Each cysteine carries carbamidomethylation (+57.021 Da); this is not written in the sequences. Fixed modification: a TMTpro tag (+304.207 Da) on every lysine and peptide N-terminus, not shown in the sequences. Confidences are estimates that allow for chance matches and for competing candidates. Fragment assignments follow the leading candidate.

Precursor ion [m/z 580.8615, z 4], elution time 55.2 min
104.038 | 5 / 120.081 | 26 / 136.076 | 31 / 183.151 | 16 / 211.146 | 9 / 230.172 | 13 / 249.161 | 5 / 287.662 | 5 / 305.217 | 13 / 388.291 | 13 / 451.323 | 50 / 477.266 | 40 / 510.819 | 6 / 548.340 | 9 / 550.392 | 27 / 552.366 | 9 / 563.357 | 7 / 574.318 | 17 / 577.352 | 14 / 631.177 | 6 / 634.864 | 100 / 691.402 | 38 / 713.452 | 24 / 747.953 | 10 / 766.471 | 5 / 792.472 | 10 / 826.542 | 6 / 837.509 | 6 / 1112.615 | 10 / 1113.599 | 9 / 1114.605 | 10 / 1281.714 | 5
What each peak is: 120.081 imm. F, 136.076 imm. Y, 305.217 cleaved tag, 451.323 y1, 477.266 b2, 548.340 internal-KD, 550.392 y2, 574.318 b3, 577.352 b5^2+, 634.864 b6^2+, 691.402 b7^2+, 713.452 y3, 747.953 b8^2+, 826.542 y4
Proposed sequence: GDPFKDIILYVK
Conf.: almost certain
Mods: only the fixed ones
Elemental formula: C92[13C]21H181N17[15N]6O27
Error: +6.2 ppm
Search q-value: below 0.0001
Taxon: Mus musculus
Precursor neutral mass: 2319.417 Da
Order taken from the database: G1-D2, F4-K5

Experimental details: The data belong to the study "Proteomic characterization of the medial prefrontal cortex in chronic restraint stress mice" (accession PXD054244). Origin (species): Mus musculus. The sample: material: medial prefrontal cortex. Peptides were produced with trypsin as the protease. Recorded on Orbitrap Fusion Lumos.